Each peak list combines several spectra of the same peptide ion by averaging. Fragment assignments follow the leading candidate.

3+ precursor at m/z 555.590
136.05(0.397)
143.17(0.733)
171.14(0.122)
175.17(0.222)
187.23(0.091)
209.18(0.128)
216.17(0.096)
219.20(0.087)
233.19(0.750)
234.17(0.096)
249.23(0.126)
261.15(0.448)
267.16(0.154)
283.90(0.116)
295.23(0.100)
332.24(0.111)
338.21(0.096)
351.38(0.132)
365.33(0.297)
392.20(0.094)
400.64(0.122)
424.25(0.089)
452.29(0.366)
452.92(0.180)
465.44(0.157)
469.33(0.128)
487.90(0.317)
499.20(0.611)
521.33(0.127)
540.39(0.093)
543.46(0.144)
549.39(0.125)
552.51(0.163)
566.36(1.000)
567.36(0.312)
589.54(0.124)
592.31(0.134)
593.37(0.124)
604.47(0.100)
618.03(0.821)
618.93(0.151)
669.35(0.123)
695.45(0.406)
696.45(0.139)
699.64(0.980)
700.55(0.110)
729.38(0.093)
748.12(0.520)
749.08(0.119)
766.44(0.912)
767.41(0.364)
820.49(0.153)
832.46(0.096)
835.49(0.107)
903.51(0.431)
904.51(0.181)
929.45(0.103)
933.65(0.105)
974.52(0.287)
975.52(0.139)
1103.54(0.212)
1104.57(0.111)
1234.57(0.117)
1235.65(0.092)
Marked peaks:
- y4, 566.36
- y11++, 699.64
- y6, 766.44
- y10++, 618.03
- a2, 143.17
- y12+++, 499.20
- y12++, 748.12
- y7, 903.51
- y5, 695.45
- immonium Y, 136.05
- y7++, 452.29
- y6 M+1, 767.41
- y8++, 487.90
- y4 M+1, 567.36
- y8, 974.52
- y1, 175.17
- y9, 1103.54
- y7 M+1, 904.51
- y9++, 552.51
- y9-H2O++, 543.46
- y8 M+1, 975.52
- y5 M+1, 696.45
- y3, 469.33
- b2, 171.14
- y10, 1234.57
- y4++, 283.90
- y9 M+1, 1104.57
- y10 M+1, 1235.65
Best match: GLPYMEAHAEPYMR, very strong, 99%
Mods: none
Molecular formula: C74H109N19O21S2
Monoisotopic mass: 1663.7487 Da
Explained intensity: 66%
Bonds covered: 11 of 13
Residues whose order the peaks leave open: G1-L2, Y12-M13

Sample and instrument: Sample origin: Zea mays. Fragmentation type: HCD. MS2 resolution: low (0.5 m/z tolerance).